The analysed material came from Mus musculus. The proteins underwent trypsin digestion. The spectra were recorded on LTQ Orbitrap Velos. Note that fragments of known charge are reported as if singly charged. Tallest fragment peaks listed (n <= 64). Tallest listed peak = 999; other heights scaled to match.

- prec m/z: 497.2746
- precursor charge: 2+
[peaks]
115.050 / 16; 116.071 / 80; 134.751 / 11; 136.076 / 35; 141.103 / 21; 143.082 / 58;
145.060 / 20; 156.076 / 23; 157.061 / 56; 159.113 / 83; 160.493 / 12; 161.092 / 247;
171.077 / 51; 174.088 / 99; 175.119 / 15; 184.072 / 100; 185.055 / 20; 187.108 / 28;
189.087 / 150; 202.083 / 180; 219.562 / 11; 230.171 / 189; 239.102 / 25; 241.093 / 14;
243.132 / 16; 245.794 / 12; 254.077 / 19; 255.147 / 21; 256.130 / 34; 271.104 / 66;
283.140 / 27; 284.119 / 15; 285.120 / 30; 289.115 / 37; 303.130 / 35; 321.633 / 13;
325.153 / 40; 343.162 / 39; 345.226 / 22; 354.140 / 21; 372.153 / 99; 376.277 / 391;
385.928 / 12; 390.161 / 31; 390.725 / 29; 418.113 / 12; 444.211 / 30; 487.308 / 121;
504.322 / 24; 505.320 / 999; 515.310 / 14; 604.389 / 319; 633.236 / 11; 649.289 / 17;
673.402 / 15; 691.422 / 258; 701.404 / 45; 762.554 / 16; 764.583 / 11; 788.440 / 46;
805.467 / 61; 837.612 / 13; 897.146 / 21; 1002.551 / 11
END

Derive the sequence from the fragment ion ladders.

The 2+ precursor ion, m/z 497.2746, has neutral mass 992.535 Da.

y series, reading in from the C-terminus, initial value water plus a proton (19.018):
y1 376.277: +357.259 = K(+229.16)
y2 505.320: +129.043 = E
y3 604.389: +99.069 = V
y4 691.422: +87.033 = S
y5 805.467: +114.045 = N
Taking the last y ion from MH+ leaves 188.07 = a gap consistent with G + M, or S + T

b series read N-terminus first; origin at a proton (1.007):
b2 189.087: +188.080 = a gap consistent with G + M, or S + T
b3 303.130: +114.043 = N
b4 390.161: +87.031 = S
Gap between the last b ion and the whole peptide (MH+, less water): 585.37 = residues left unassigned

Putting the steps together: {188.080}NSVEK[TMT6plex]. This is not a full sequence.

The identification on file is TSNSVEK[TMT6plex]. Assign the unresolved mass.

- TS: calculated 188.080, observed 188.080
Total: 992.534 Da calculated, 992.535 Da from the precursor.

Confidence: 0.98
Assignments:
  159.113 int(SV-CO)
  161.092 a2
  171.077 b2-H2O
  174.088 int(SN-CO)
  184.072 int(SN-H2O)
  187.108 int(SV)
  189.087 b2
  202.083 int(SN)
  230.171 cleaved tag
  271.104 int(SNS-H2O)
  285.120 b3-H2O
  289.115 int(SNS)
  303.130 b3
  372.153 b4-H2O
  376.277 y1
  390.161 b4
  487.308 y2-H2O
  505.320 y2
  604.389 y3
  691.422 y4
  788.440 y5-NH3
  805.467 y5